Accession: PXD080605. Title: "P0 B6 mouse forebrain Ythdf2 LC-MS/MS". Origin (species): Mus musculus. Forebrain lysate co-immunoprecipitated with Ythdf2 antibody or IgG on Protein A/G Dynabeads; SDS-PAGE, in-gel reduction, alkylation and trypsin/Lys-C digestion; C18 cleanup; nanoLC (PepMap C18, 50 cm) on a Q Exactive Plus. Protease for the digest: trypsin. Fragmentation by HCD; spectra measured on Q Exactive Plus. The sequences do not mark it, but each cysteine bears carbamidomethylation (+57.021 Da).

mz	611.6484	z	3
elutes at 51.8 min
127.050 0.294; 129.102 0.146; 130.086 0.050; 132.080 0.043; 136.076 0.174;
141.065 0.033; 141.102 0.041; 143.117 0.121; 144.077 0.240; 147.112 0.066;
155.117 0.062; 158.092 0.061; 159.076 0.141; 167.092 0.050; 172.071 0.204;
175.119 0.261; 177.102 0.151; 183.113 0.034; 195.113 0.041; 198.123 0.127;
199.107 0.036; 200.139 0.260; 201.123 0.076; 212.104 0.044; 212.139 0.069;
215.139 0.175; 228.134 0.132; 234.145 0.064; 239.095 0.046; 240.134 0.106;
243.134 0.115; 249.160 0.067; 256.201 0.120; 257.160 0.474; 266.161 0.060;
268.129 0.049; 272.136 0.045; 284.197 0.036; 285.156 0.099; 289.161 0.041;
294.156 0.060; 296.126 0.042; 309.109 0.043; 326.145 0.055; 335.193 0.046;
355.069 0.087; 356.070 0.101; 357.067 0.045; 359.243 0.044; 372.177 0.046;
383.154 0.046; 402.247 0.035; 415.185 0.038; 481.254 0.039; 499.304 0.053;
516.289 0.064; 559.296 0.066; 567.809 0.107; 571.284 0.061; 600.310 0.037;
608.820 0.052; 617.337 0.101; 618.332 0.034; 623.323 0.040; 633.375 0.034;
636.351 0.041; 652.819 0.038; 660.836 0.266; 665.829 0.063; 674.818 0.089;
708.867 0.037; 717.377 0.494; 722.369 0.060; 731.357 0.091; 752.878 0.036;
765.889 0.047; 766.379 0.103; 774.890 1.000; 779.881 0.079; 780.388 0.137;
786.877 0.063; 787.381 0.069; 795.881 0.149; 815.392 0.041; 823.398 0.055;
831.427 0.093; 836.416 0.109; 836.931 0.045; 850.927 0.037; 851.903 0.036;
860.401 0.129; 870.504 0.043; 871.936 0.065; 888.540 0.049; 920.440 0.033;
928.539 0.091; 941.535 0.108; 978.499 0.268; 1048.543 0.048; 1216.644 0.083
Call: no peptide assigned
Observed mass: 1831.923 Da